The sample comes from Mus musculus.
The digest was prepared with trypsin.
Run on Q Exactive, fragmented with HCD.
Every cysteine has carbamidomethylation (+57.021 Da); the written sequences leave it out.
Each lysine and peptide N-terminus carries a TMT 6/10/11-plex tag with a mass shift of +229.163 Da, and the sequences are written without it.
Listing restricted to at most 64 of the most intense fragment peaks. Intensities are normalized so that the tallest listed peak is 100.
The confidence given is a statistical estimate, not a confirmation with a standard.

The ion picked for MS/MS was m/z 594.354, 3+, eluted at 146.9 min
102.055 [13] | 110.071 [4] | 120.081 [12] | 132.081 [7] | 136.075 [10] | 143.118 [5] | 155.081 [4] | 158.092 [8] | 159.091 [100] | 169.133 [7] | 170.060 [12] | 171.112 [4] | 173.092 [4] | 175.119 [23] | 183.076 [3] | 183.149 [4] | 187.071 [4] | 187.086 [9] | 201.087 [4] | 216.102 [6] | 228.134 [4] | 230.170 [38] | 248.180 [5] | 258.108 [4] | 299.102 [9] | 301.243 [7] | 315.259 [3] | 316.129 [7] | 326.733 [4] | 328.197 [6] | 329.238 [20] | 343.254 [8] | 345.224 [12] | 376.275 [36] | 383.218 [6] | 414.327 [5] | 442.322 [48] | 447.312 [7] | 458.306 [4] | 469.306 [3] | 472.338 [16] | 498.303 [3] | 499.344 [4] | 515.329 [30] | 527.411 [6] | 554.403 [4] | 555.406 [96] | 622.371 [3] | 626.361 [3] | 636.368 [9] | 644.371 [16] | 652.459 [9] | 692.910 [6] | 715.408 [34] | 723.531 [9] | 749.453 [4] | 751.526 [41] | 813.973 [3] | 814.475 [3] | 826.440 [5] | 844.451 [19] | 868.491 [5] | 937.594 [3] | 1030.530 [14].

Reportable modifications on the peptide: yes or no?
No reportable modification.

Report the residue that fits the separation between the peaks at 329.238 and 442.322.
Gap of 113.084 observed, consistent with residue mass 113.084 for leucine or isoleucine (L/I).

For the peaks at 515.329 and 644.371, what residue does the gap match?
The gap amounts to 129.042; the matching residue is glutamate (E) at residue mass 129.043.

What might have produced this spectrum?
VLLPVWEAEGLGLR
Confidence in the match: high
Could also be: none found

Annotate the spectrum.
imm E 102.055, internal-GL-28 143.118, y1-17 158.092, imm W 159.091, internal-GL 171.112, internal-EA-28 173.092, y1 175.119, internal-EA-18 183.076, internal-EG 187.071, internal-EA 201.087, internal-GLG 228.134, tag ion 230.170, internal-AEG 258.108, a1 301.243, internal-WE 316.129, y3-17 328.197, b1 329.238, y3 345.224, a2 414.327, b2 442.322, y4 458.306, y5-17 498.303, y5 515.329, a3 527.411, b3 555.406, y6-18 626.361, y6 644.371, b4 652.459, y7 715.408, a5 723.531, b5 751.526, y8-18 826.440, y8 844.451, y9 1030.530

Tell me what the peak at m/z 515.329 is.
m/z 515.329, ion y5, the last 5 residues (GLGLR), charge 1+.